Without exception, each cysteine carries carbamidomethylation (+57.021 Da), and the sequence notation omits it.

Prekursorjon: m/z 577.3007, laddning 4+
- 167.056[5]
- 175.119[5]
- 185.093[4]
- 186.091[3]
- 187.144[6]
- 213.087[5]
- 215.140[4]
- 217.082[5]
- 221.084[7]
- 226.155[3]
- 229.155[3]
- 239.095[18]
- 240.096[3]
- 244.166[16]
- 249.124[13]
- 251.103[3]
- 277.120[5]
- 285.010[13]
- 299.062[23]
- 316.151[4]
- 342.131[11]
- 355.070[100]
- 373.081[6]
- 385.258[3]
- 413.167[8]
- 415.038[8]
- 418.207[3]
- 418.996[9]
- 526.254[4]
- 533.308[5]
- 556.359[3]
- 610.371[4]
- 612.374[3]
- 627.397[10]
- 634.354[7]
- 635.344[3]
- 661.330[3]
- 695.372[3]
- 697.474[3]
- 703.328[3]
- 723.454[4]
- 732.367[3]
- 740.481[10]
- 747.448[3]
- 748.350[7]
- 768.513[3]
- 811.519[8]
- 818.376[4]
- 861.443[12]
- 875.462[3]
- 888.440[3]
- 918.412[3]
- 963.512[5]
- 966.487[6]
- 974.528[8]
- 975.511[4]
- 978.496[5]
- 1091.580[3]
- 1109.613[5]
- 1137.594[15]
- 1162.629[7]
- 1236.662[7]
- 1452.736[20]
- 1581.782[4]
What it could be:
  ITTSHYDVGGIAIDNHGTPLPK, 90%
Chemical formula: C102H160N28O33
Theoretical neutral mass: 2305.1703 Da
Explained intensity: 11%
Bonds covered: 9 of 21
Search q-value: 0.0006
Protein: 3-isopropylmalate dehydrogenase (leuB, A0ABD0BTT1)
Position in protein: 38-59
Organism: Enterobacter cloacae
Observed mass: 2305.174 Da
Fragment ions:
- 167.056[5] <unknown>
- 175.119[5] <unknown>
- 185.093[4] <unknown>
- 186.091[3] <unknown>
- 187.144[6] <a2>
- 213.087[5] <unknown>
- 215.140[4] <b2>
- 217.082[5] <unknown>
- 221.084[7] <unknown>
- 226.155[3] <y2-H2O>
- 229.155[3] <unknown>
- 239.095[18] <unknown>
- 240.096[3] <unknown>
- 244.166[16] <y2>
- 249.124[13] <unknown>
- 251.103[3] <unknown>
- 277.120[5] <unknown>
- 285.010[13] <unknown>
- 299.062[23] <unknown>
- 316.151[4] <unknown>
- 342.131[11] <unknown>
- 355.070[100] <unknown>
- 373.081[6] <unknown>
- 385.258[3] <unknown>
- 413.167[8] <unknown>
- 415.038[8] <unknown>
- 418.207[3] <unknown>
- 418.996[9] <unknown>
- 526.254[4] <unknown>
- 533.308[5] <unknown>
- 556.359[3] <unknown>
- 610.371[4] <unknown>
- 612.374[3] <y6>
- 627.397[10] <unknown>
- 634.354[7] <unknown>
- 635.344[3] <unknown>
- 661.330[3] <unknown>
- 695.372[3] <y14(2+)>
- 697.474[3] <unknown>
- 703.328[3] <b6>
- 723.454[4] <unknown>
- 732.367[3] <unknown>
- 740.481[10] <unknown>
- 747.448[3] <unknown>
- 748.350[7] <unknown>
- 768.513[3] <unknown>
- 811.519[8] <unknown>
- 818.376[4] <b7>
- 861.443[12] <unknown>
- 875.462[3] <unknown>
- 888.440[3] <unknown>
- 918.412[3] <unknown>
- 963.512[5] <unknown>
- 966.487[6] <unknown>
- 974.528[8] <unknown>
- 975.511[4] <unknown>
- 978.496[5] <y9>
- 1091.580[3] <y10>
- 1109.613[5] <unknown>
- 1137.594[15] <unknown>
- 1162.629[7] <y11>
- 1236.662[7] <unknown>
- 1452.736[20] <unknown>
- 1581.782[4] <unknown>

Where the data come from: In terms of species, the sample is from Enterobacter cloacae. The protease used was trypsin. Instrument | Q Exactive Plus. Peaks come from MaxQuant's processed lists, in which most multiply charged fragments are given as 1+.